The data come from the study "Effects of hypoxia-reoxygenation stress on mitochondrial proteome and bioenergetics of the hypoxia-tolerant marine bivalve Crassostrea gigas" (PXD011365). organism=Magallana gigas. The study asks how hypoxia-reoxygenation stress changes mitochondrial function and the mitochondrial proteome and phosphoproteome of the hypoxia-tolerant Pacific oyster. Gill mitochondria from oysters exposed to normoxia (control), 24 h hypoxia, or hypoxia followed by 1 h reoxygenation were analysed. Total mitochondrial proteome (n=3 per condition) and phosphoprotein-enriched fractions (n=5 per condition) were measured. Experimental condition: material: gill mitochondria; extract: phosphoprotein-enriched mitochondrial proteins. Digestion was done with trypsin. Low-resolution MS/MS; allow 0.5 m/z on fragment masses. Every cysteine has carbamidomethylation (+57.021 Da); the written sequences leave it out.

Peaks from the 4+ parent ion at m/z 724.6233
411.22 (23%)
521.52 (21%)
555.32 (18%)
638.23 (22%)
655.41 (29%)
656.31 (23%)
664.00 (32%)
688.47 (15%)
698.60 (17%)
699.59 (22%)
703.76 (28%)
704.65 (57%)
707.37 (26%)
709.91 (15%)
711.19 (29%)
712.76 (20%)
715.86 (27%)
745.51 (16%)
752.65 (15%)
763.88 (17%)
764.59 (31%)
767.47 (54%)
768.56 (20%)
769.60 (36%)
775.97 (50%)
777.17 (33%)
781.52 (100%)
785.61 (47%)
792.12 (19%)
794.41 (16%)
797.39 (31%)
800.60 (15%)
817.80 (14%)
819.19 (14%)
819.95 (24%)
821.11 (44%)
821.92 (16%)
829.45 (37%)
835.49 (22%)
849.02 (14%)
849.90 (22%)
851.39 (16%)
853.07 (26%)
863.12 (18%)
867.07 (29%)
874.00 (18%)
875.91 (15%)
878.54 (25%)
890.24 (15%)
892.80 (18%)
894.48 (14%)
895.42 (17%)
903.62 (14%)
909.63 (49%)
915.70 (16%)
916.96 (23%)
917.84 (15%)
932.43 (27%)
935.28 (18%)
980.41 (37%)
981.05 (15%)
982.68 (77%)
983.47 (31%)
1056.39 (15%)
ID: AVSLALTEFPILNSIVDANCENITYK (prob. 90%)
Mods: only the fixed ones; Chemical formula: C129H207N31O42S; Calculated mass: 2894.4736 Da; Intensity explained: 23%; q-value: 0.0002; Observed mass: 2894.464 Da; Stretches of unproven order: A1-L6, T7-F9, P10-L12, S14-I15, V16-D17, A18-C20, E21-I23, T24-K26
Fragment matches: 411.22 [y3] | 555.32 [b6] | 664.00 [y11(2+)] | 763.88 [y13(2+)] | 767.47 [y6] | 768.56 [y6 isotope] | 785.61 [b15(2+) or b8] | 821.11 [y14(2+)] | 892.80 [b17(2+)] | 932.43 [b9] | 982.68 [y17(2+)] | 1056.39 [y18(2+) or b20-18(2+)]